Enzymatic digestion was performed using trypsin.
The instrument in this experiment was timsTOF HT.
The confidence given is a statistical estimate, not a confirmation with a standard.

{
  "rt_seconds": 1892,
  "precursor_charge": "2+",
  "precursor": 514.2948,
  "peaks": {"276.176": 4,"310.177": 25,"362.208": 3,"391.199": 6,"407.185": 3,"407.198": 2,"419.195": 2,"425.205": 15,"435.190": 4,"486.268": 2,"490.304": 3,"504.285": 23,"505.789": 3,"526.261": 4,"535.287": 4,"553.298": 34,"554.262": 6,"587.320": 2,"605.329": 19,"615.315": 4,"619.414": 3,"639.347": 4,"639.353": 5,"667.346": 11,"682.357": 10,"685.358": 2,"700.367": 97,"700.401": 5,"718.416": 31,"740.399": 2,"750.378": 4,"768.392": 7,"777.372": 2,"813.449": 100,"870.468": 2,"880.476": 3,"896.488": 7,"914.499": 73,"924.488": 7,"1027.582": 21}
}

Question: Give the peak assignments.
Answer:
* 310.177 = y2
* 425.205 = y3
* 526.261 = y4
* 639.347 = y5
* 276.176 = b2
* 718.416 = b6
* 407.198 = y3-H2O
* 700.401 = b6-H2O
* 505.789 = p-NH3²⁺

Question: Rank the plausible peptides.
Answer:
1. KFLLTDYK, 0.98

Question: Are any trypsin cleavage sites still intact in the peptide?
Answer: Total missed: 1 (after K1).

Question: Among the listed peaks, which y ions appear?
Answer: y2, y3, y4 and y5.